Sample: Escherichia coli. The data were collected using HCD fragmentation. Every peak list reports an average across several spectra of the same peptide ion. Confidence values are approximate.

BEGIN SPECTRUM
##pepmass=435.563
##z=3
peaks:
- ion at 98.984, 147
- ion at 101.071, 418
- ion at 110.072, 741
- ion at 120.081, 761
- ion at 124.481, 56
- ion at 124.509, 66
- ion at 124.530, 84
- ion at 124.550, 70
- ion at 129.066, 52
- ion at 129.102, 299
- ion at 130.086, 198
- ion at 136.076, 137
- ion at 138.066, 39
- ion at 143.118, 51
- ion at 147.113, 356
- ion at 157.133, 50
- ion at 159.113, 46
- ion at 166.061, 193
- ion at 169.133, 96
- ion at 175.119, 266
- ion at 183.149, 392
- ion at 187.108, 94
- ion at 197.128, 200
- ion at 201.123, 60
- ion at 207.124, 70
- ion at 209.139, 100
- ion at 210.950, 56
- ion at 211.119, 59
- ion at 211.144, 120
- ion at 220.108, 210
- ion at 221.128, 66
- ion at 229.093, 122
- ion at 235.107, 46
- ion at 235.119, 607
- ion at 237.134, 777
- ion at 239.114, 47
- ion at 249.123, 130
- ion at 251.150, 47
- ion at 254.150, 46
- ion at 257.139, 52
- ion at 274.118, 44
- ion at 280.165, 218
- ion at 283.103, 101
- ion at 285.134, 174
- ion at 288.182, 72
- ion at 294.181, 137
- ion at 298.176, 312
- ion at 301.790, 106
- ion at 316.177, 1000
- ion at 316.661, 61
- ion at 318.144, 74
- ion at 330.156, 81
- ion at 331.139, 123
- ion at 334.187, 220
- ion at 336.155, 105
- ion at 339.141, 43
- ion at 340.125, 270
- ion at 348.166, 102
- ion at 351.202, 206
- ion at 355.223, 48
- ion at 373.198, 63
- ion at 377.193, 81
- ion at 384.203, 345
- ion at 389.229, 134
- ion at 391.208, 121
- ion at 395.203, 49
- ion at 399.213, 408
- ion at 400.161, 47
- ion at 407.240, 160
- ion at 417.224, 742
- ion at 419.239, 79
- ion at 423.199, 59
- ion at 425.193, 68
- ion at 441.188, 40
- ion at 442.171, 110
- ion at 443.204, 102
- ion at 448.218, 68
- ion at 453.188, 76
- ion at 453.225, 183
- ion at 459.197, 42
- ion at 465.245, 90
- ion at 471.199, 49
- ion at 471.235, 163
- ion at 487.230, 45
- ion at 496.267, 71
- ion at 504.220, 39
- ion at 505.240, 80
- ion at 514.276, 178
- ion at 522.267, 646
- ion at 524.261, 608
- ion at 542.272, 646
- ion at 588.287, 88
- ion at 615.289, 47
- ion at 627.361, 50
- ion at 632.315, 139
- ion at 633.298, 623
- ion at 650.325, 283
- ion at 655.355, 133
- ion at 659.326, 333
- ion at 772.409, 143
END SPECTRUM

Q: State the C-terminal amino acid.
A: Lysine, written K.

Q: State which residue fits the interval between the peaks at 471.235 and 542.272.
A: The peaks are 71.037 apart, matching alanine (A) with residue mass 71.037.

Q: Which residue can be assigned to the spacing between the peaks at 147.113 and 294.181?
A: The gap is 147.068, which matches phenylalanine (F), residue mass 147.068.

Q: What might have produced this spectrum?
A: VHFSAIQGNGFK
How sure: secure

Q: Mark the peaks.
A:
101.071,Imm-Q
110.072,Imm-H
120.081,Imm-F
129.102,y1-H2O
130.086,y1-NH3
147.113,y1
209.139,a2
229.093,internal GNG
235.107,internal FS
237.134,b2
257.139,internal HF-CO
285.134,internal HF
294.181,y2
351.202,y3
384.203,b3
443.204,internal HFSA
448.218,y4-NH3
453.225,b4-H2O
465.245,y4
471.235,b4
505.240,y5-NH3
514.276,a5
522.267,y5
524.261,b5-H2O
542.272,b5
627.361,a6
633.298,y6-NH3
650.325,y6
655.355,b6

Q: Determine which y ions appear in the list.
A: y1, y2, y3, y4, y5 and y6.

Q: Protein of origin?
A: Cold shock-like protein CspC (cspC, P0A9Y6), residues 31 to 42.